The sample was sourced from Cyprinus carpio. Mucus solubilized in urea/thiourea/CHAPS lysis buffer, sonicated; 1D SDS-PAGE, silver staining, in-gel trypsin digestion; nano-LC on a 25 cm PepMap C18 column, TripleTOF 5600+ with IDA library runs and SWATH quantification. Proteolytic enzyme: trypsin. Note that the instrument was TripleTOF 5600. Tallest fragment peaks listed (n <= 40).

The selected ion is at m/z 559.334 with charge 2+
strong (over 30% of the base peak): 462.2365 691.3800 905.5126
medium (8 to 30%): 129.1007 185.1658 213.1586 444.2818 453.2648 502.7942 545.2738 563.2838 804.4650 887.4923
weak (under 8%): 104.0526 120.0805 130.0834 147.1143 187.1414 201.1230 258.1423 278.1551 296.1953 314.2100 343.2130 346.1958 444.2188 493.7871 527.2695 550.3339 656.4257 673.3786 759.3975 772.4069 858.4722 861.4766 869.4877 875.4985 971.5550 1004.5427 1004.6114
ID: IVTLKTPSMK, probability 99%
Molecular formula: C50H92N12O14S
Calculated monoisotopic mass: 1116.6577 Da
Matched intensity: 88%
Cleavages seen: 8 of 9
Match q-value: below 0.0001
Measured neutral mass: 1116.653 Da
Stretches of unproven order: P7-S8
Marked peaks: 905.5126 -> y8; 462.2365 -> y4; 691.3800 -> y6; 563.2838 -> y5; 804.4650 -> y7; 185.1658 -> a2; 453.2648 -> y8^2+; 213.1586 -> b2; 502.7942 -> y9^2+; 129.1007 -> y1-H2O; 545.2738 -> y5-H2O; 887.4923 -> y8-H2O; 444.2818 -> int. TLKT; 314.2100 -> b3; 296.1953 -> b3-H2O; 550.3339 -> precursor-H2O^2+; 673.3786 -> y6-H2O; 278.1551 -> y2; 147.1143 -> y1; 493.7871 -> y9-H2O^2+; 104.0526 -> imm. M; 971.5550 -> b9; 444.2188 -> y4-H2O; 656.4257 -> b6; 346.1958 -> y6^2+; 201.1230 -> int. VT